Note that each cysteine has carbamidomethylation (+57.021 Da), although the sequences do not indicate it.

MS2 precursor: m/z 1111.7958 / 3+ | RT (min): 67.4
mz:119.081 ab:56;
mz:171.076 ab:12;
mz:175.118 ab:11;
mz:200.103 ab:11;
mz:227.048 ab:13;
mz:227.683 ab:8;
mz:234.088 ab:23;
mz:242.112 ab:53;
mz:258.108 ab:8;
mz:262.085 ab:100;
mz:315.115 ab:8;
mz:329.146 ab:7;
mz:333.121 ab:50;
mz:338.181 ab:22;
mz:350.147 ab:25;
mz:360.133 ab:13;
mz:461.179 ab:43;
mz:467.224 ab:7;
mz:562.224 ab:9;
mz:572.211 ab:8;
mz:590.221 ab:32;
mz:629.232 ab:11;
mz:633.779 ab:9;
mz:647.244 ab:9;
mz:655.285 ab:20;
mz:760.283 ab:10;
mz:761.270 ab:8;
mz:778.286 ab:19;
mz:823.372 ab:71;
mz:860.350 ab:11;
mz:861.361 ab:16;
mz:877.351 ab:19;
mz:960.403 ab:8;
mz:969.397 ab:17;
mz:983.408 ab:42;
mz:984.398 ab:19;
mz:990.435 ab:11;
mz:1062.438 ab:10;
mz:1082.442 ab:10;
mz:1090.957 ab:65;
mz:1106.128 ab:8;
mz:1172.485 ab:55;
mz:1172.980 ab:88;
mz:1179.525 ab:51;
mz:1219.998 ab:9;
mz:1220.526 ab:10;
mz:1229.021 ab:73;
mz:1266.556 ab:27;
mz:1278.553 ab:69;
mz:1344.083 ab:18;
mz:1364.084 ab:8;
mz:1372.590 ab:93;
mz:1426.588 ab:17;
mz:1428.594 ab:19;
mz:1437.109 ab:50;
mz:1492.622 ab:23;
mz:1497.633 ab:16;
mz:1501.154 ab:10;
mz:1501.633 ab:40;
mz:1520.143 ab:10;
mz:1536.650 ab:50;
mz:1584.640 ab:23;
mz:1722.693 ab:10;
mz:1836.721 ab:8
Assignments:
175.12  y1
338.18  y2
467.22  y3
655.29  y5
823.37  y7
983.41  y8
1179.53  y10
1266.56  y11
633.78  y11 2+
1426.59  y12
1584.64  y14
861.36  y15 2+
1836.72  y16
969.40  y17 2+
1062.44  y18 2+
1090.96  y19 2+
1172.49  y20 2+
1229.02  y21 2+
1278.55  y22 2+
1344.08  y23 2+
1372.59  y24 2+
1437.11  y25 2+
1536.65  y27 2+
262.09  b2
333.12  b3
461.18  b4
590.22  b5
647.24  b6
778.29  b7
877.35  b8
990.44  b9
1497.63  b13
960.40  y17-H2O 2+
1082.44  y19-NH3 2+
1364.08  y24-NH3 2+
1428.59  y25-NH3 2+
1492.62  y26-NH3 2+
315.12  b3-H2O
572.21  b5-H2O
629.23  b6-H2O
234.09  a2
562.22  a5
1106.13  parent-NH3 3+
200.10  AQ internal
258.11  QE internal
329.15  AQE internal
360.13  CAQ internal
1172.98  y20 2+ 13C
Putative peptide: TCAQEGMVLYGWTDHSACSPVCPAGMEYR
Certainty: secure, 99%
Lower-ranked matches: none close
Mods: only the fixed ones; Molecular formula: C140H209N39O46S5; Calculated mass: 3332.3817 Da; Error: -4.8 ppm; Intensity explained: 82%; Cleavages seen: 23 of 28; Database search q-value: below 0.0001; Protein's organism: Homo sapiens; Order not shown by the fragments: T1-C2, S16-A17, P20-V21, P23-A24, G25-M26

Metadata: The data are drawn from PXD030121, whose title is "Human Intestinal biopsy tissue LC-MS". Material from Homo sapiens was analysed. Conditions of this sample: material: colon biopsy tissue; clinical group: severe ulcerative colitis; treatment: none (no infliximab history). Protease for the digest: trypsin. For these measurements the instrument was Orbitrap Exploris 480 and fragmentation was done by HCD.